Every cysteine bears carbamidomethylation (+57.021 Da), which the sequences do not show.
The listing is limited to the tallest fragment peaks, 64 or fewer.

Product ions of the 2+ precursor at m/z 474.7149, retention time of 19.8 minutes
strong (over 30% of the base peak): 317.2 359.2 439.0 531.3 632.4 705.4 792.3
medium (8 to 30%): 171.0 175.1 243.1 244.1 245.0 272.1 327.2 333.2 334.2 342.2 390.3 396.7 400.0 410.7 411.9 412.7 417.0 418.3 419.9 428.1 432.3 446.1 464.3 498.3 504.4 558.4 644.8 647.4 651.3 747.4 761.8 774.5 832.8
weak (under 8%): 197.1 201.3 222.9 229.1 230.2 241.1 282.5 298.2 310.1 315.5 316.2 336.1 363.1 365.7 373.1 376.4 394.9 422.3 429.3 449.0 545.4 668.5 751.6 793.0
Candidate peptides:
- GVCTGDSPR, probability 99%
Modified residues: only the fixed ones
Elemental formula: C36H61N13O15S
Theoretical neutral mass: 947.4131 Da
Share of listed intensity explained: 36%
Protein: Associated kinase of Tb14-3-3, putative (CGC20_9250, A0A3S7WV74)
Position in protein: 190-198
Species: Leishmania donovani
Neutral mass: 947.415 Da
Peaks accounted for:
- y1, 175.1
- y2, 272.1
- y3, 359.2
- y5, 531.3
- y6, 632.4
- y7, 792.3
- y7^2+, 396.7
- b3, 317.2
- b4, 418.3
- y3-NH3, 342.2
- a4, 390.3

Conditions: Source organism: Leishmania donovani. Recorded for this sample: strain: HU3; material: promastigote cells; time: mid-logarithmic growth phase; medium: RPMI with 10% fetal bovine serum and hemin. The peptides result from digestion with trypsin. Tandem mass spectra were obtained on LTQ Orbitrap Velos. Fragment m/z values are accurate only to about 0.5.